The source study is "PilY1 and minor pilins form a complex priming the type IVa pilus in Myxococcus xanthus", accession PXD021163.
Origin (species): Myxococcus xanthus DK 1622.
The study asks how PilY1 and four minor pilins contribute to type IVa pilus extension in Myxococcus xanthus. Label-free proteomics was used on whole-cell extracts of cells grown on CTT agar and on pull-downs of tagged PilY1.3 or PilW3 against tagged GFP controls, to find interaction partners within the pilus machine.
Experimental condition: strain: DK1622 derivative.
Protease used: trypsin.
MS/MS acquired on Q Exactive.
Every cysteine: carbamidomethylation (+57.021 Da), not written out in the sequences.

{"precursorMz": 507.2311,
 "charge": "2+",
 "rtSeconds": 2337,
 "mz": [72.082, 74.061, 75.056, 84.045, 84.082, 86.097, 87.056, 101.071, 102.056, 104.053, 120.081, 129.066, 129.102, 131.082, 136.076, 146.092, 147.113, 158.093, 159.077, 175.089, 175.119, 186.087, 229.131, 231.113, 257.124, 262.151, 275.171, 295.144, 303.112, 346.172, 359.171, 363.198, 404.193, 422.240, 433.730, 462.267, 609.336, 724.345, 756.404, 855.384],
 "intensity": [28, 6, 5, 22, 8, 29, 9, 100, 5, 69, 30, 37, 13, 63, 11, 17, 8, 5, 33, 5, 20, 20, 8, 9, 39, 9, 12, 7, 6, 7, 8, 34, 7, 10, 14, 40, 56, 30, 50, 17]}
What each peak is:
- 147.113: y_1
- 275.171: y_3
- 422.240: y_4
- 724.345: y_7
- 855.384: y_8
- 159.077: b_2
- 129.102: y_1-H2O
- 131.082: a_2
- 303.112: internal-MGN
- 84.082: imm. K-NH3
- 87.056: imm. N
- 104.053: imm. M
- 120.081: imm. F
Likeliest peptide: SAMGNMFGAK
Chance of being right: 0.99
PTMs: none
Molecular formula: C42H68N12O13S2
Theoretical neutral mass: 1012.4470 Da
Precursor error: +0.6 ppm
Explained intensity: 34%
Cleavages seen: 5 of 9
From protein: FHA domain/TonB domain protein (MXAN_4867, Q1D2U8)
Precursor neutral mass: 1012.448 Da
Order not shown by the fragments: S1-A2, G4-M6, G8-A9
Further peaks fit a co-eluting peptide: AGQFFVTSR, charge 2, m/z 506.77; its peaks: b_2 129.066, y_1 175.119, b_3 257.124, y_2 262.151, y_3 363.198, b_4 404.193, y_4 462.267, y_5 609.336, y_6 756.404